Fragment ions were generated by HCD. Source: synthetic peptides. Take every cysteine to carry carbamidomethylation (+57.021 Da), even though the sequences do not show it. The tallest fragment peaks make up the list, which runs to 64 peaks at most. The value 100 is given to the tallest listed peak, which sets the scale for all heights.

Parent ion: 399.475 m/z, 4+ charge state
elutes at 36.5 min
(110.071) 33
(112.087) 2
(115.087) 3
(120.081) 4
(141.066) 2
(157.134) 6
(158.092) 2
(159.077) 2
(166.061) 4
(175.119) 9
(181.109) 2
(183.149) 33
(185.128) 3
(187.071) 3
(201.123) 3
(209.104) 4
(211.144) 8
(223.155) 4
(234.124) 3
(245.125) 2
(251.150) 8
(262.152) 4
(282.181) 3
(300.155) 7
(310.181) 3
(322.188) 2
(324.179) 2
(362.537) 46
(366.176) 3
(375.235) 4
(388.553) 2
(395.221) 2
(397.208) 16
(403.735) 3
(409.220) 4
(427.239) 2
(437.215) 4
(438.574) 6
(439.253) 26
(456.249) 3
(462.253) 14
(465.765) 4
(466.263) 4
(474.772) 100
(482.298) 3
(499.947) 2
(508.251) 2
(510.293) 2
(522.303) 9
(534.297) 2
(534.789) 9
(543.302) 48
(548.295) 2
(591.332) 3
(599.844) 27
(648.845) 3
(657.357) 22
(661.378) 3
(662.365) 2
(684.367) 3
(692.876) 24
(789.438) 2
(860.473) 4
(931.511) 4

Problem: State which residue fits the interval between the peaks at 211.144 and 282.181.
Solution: The two peaks differ by 71.037; this matches alanine (A), residue mass 71.037.

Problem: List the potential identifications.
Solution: PIADLHAAQRFLSR (confidence 99%)

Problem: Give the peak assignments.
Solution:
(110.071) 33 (imm H)
(112.087) 2 (imm R-NH3)
(115.087) 3 (none)
(120.081) 4 (imm F)
(141.066) 2 (none)
(157.134) 6 (internal IA-CO)
(158.092) 2 (y(1)-NH3)
(159.077) 2 (internal AD-CO)
(166.061) 4 (none)
(175.119) 9 (y(1))
(181.109) 2 (internal HA-CO)
(183.149) 33 (a(2))
(185.128) 3 (internal IA)
(187.071) 3 (internal AD)
(201.123) 3 (internal LS)
(209.104) 4 (internal HA)
(211.144) 8 (b(2))
(223.155) 4 (internal LH-CO)
(234.124) 3 (none)
(245.125) 2 (y(2)-NH3)
(251.150) 8 (internal LH)
(262.152) 4 (y(2))
(282.181) 3 (b(3))
(300.155) 7 (internal IAD)
(310.181) 3 (none)
(322.188) 2 (internal LHA)
(324.179) 2 (b(6)++)
(362.537) 46 (y(9)+++)
(366.176) 3 (internal DLH)
(375.235) 4 (y(3))
(388.553) 2 (none)
(395.221) 2 (none)
(397.208) 16 (b(4))
(403.735) 3 (y(6)++)
(409.220) 4 (none)
(427.239) 2 (internal AAQR)
(437.215) 4 (internal ADLH)
(438.574) 6 (y(11)+++)
(439.253) 26 (y(7)++)
(456.249) 3 (none)
(462.253) 14 (y(12)+++)
(465.765) 4 (y(8)-H2O++)
(466.263) 4 (y(8)-NH3++)
(474.772) 100 (y(8)++)
(482.298) 3 (a(5))
(499.947) 2 (y(13)+++)
(508.251) 2 (none)
(510.293) 2 (b(5))
(522.303) 9 (y(4))
(534.297) 2 (y(9)-H2O++)
(534.789) 9 (y(9)-NH3++)
(543.302) 48 (y(9)++)
(548.295) 2 (none)
(591.332) 3 (y(10)-NH3++)
(599.844) 27 (y(10)++)
(648.845) 3 (y(11)-NH3++)
(657.357) 22 (y(11)++)
(661.378) 3 (y(5)-NH3)
(662.365) 2 (none)
(684.367) 3 (y(12)-NH3++)
(692.876) 24 (y(12)++)
(789.438) 2 (none)
(860.473) 4 (y(7)-NH3)
(931.511) 4 (y(8)-NH3)

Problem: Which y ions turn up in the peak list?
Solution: y1, y2, y3, y4, y6, y7, y8, y9, y10, y11, y12 and y13.

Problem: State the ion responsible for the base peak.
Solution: That's y(8)++ at m/z 474.772, in other words the last 8 residues (AAQRFLSR), charge 2+.